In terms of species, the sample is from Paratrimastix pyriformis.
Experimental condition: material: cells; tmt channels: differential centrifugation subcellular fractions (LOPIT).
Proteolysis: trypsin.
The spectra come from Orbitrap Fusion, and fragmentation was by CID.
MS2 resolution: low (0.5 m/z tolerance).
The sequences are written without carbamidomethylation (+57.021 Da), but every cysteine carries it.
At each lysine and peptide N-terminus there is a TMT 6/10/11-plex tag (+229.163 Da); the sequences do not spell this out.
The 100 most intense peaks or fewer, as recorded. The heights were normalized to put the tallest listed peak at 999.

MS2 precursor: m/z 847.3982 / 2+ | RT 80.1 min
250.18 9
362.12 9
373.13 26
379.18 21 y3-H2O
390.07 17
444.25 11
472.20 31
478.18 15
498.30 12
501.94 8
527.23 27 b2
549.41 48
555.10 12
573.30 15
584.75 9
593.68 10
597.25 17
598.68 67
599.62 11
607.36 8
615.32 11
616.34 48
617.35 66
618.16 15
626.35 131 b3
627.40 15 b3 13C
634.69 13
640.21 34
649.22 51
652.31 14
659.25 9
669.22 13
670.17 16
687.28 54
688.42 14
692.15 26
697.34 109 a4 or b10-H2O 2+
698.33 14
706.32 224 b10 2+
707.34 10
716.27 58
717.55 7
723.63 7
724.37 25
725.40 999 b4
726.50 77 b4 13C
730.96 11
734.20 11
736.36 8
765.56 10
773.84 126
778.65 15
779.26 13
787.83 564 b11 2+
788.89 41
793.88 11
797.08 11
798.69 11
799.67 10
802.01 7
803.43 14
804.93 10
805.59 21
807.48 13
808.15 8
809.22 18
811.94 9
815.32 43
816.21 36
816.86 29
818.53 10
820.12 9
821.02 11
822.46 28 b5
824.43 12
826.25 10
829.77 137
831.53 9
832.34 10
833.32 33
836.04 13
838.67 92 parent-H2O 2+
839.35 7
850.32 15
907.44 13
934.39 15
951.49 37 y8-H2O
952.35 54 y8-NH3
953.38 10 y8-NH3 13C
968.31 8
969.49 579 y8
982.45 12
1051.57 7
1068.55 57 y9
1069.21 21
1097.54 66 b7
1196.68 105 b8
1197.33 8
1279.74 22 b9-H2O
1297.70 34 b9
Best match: CHVVPCDVTNYT, 99%
Intensity explained: 66%; Cleavage: one end was not made by the enzyme